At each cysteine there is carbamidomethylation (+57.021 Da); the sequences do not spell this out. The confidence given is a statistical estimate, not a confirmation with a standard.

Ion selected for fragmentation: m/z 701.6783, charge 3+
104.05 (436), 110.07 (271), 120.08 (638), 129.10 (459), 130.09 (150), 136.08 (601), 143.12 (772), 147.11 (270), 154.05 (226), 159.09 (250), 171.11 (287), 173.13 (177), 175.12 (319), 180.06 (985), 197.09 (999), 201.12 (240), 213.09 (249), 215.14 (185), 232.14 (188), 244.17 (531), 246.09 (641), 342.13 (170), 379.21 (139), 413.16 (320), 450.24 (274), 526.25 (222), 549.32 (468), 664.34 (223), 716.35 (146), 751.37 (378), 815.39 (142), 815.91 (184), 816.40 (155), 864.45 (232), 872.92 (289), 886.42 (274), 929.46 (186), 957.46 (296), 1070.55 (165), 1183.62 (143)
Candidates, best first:
  MNLNTVTGSAVELSDVAFGR with a sodium ion in place of a proton (+21.982 Da) (unlocalised) | 90%
Fragment matches: immonium M at 104.05, immonium F at 120.08, y1 at 175.12, y2 at 232.14, b2 at 246.09, y3 at 379.21, y4 at 450.24, y5 at 549.32, y6 at 664.34, y7 at 751.37, y16²⁺ at 815.91, y8 at 864.45, y17²⁺ at 872.92, y18²⁺ at 929.46

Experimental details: Proteolytic enzyme: trypsin. Acquisition details: instrument Q Exactive, fragmentation HCD.